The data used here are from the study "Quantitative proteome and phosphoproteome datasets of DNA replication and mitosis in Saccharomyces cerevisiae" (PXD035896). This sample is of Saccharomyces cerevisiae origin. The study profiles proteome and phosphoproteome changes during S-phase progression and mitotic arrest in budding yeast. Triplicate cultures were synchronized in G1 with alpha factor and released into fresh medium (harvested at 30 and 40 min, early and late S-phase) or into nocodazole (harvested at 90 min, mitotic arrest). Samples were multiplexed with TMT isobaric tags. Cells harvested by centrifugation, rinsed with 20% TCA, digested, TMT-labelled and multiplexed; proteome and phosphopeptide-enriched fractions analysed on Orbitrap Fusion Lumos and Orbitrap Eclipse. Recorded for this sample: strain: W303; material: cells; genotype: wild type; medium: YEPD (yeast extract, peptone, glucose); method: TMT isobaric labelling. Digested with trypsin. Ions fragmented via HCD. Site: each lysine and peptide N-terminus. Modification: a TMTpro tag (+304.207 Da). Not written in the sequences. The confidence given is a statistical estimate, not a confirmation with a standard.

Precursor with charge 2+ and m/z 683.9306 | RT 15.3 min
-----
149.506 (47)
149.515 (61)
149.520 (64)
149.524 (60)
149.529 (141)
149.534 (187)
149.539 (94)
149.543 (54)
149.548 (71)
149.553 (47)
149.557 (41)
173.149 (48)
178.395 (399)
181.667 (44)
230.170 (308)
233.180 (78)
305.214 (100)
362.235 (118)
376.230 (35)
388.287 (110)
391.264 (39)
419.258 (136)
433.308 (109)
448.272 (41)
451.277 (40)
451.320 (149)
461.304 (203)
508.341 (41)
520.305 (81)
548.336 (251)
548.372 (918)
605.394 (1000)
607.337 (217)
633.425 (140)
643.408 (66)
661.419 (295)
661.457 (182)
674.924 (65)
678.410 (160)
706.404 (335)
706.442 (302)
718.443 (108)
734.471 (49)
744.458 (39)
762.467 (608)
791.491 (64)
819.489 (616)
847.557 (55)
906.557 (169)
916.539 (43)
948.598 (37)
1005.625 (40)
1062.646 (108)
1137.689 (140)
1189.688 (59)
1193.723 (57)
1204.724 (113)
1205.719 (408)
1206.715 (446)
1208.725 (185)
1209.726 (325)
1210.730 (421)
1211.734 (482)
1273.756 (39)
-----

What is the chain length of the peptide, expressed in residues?
Its length is 8 residues.

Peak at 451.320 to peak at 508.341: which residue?
For a gap of 57.021, the match is glycine (G), with residue mass 57.021.

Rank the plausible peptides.
GVSITPGK
Reliability: 99%
Other candidates: none close

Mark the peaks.
y3 (605.394), b5 (762.467), y4 (706.442), b4 (661.419), b3 (548.336), b2 (461.304), y6 (906.557), y1 (451.320), a4 (633.425), b1 (362.235), a2 (433.308), cleaved tag (305.214), b4-H2O (643.408), p-H2O++ (674.924), a5 (734.471), b7 (916.539), y2 (508.341), y7 (1005.625), b5-H2O (744.458)